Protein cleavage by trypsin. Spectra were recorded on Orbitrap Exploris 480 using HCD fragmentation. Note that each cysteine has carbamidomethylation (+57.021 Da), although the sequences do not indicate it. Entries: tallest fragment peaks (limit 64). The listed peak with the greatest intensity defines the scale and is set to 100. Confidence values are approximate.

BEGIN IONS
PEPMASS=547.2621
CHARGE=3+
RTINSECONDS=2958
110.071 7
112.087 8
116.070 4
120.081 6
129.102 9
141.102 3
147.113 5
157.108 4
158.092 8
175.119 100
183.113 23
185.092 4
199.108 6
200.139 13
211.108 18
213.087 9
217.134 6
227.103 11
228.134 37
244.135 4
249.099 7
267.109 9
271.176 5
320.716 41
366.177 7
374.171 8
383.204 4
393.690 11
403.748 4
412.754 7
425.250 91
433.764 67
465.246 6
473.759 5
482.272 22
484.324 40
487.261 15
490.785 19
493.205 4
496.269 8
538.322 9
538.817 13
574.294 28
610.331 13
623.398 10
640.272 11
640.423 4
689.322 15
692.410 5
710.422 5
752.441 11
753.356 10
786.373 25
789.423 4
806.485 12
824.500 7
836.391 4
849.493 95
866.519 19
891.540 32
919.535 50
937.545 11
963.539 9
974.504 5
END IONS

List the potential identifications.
{"EHPEFLTPDSPSQR": "firm, 99%"}

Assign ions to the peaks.
y1+ 175.119
y5+ 574.294
y7+ 786.373
y4+ 487.261
y6+ 689.322
y7++ 393.690
b5+ 640.272
b6+ 753.356
b2+ 267.109
internal-PEF 374.171
R-NH3 immonium 112.087
y1-NH3+ 158.092
H immonium 110.071
b2-H2O+ 249.099
F immonium 120.081
y4++ 244.135
b7-H2O+ 836.391
y1-H2O+ 157.108
b4+ 493.205

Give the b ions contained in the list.
b2, b4, b5 and b6.

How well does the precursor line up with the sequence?
From the calculated m/z, 547.2619, an error of +0.4 ppm follows.